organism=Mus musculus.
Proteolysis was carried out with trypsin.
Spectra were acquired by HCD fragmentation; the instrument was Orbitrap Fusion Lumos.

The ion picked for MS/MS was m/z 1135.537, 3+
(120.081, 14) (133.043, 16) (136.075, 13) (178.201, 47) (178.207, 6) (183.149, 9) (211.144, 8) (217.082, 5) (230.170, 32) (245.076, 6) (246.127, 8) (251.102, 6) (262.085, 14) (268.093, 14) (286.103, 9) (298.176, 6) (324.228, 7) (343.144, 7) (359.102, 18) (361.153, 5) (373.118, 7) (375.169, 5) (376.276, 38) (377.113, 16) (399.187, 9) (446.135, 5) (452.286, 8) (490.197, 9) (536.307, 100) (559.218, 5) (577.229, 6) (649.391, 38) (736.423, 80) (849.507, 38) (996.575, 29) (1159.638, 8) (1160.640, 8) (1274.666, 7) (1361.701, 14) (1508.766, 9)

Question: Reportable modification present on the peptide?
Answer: Yes (carbamidomethylation on C3, oxidation on M13, carbamidomethylation on C25 and a TMT 6/10/11-plex tag on K26).

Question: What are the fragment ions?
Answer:
120.081,immonium F
133.043,immonium C(cam)
136.075,immonium Y
183.149,internal-PL-CO
211.144,internal-PL
217.082,b2
230.170,intact tag
245.076,internal-DE
251.102,internal-SY
262.085,internal-TC[Carbamidomethyl]
298.176,internal-SPL
324.228,internal-PLL
343.144,internal-C[Carbamidomethyl]LS-H2O
359.102,b3-H2O
361.153,internal-C[Carbamidomethyl]LS
375.169,internal-TC[Carbamidomethyl]L
376.276,y1
377.113,b3
452.286,internal-PLLQ
490.197,b4
536.307,y2
559.218,b5-H2O
577.229,b5
649.391,y3
736.423,y4
849.507,y5
996.575,y6
1159.638,y7
1160.640,y7 M+1
1274.666,y8
1361.701,y9
1508.766,y10

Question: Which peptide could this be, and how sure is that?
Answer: {"DTC[Carbamidomethyl]LSYSPLLQNM[Oxidation]IDEFSDYFLSLC[Carbamidomethyl]K[TMT6plex]": "95%"}